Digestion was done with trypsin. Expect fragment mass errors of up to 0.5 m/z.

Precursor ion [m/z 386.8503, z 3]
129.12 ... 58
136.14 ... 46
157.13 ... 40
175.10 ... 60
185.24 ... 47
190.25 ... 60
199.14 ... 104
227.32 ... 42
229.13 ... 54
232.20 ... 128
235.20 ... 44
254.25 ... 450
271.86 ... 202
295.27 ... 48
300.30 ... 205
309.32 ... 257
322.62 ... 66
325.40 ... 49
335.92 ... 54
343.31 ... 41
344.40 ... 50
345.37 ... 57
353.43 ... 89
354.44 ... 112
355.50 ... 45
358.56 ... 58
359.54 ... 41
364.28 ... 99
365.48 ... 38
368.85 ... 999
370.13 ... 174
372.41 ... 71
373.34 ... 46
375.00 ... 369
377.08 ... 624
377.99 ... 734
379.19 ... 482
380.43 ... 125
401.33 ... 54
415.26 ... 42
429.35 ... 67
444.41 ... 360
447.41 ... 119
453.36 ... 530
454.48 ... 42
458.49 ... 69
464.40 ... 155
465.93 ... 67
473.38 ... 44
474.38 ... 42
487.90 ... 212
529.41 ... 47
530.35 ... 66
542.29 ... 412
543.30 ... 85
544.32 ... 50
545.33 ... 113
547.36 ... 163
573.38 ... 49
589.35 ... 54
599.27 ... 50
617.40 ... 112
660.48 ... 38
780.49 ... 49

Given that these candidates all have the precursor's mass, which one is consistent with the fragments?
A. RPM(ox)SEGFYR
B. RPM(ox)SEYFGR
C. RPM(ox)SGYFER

B = RPM(ox)SEYFGR. A count of matched b and y ions gives 11 for A, 15 for B and 9 for C.

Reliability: firm, 99%
Matched peaks: 129.12 -> a(1); 136.14 -> imm. Y; 175.10 -> y(1); 232.20 -> y(2); 254.25 -> b(2); 271.86 -> y(4)++; 300.30 -> b(5)-H2O++; 309.32 -> b(5)++; 401.33 -> b(3); 453.36 -> y(7)++; 464.40 -> b(7)++; 542.29 -> y(4); 543.30 -> y(4) 13C; 617.40 -> b(5); 780.49 -> b(6)